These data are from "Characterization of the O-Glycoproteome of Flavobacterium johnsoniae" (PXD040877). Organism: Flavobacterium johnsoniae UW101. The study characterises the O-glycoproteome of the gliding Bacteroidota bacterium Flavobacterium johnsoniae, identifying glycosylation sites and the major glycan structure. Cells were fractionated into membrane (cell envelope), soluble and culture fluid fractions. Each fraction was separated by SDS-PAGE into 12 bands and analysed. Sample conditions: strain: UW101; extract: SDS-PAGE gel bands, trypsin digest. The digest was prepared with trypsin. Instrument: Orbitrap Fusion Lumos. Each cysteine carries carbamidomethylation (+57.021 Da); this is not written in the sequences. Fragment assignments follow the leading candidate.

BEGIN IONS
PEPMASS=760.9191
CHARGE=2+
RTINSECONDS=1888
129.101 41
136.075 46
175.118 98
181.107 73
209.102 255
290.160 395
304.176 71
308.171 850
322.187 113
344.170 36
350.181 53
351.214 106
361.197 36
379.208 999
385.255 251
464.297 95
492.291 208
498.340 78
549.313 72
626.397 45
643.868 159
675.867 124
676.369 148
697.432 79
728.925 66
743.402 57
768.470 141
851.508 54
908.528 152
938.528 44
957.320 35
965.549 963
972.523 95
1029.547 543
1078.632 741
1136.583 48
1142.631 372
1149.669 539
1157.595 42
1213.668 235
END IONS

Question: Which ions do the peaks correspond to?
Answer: 175.118 [y1] | 181.107 [int HA-CO] | 209.102 [int HA] | 290.160 [b3-H2O] | 308.171 [b3] | 322.187 [int IHA] | 351.214 [a4] | 361.197 [b4-H2O] | 379.208 [b4] | 385.255 [y3] | 464.297 [a5] | 492.291 [b5] | 498.340 [y4] | 549.313 [b6] | 626.397 [y5] | 643.868 [y13-CH4SO^2] | 675.867 [y13^2] | 676.369 [y13^2 13C] | 697.432 [y6] | 728.925 [parent-CH4SO^2] | 768.470 [y7] | 851.508 [y8-CH4SO] | 908.528 [y9-CH4SO] | 965.549 [y10-CH4SO] | 972.523 [y9] | 1029.547 [y10] | 1078.632 [y11-CH4SO] | 1136.583 [b12] | 1142.631 [y11] | 1149.669 [y12-CH4SO] | 1213.668 [y12]

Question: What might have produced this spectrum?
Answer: {"GIHAIGGM(+15.99)AAQIPIR": "99%"}

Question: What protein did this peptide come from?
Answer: Malate synthase (Fjoh_1738, A5FJ45), residues 332 to 346.

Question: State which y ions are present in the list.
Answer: y1, y3, y4, y5, y6, y7, y9, y10, y11, y12 and y13.

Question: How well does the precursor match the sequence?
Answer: Computed m/z 760.9219, giving -3.7 ppm error.

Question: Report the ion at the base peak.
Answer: The peak at m/z 379.208 is assigned to b4, which represents the first 4 residues (GIHA), charge 1+.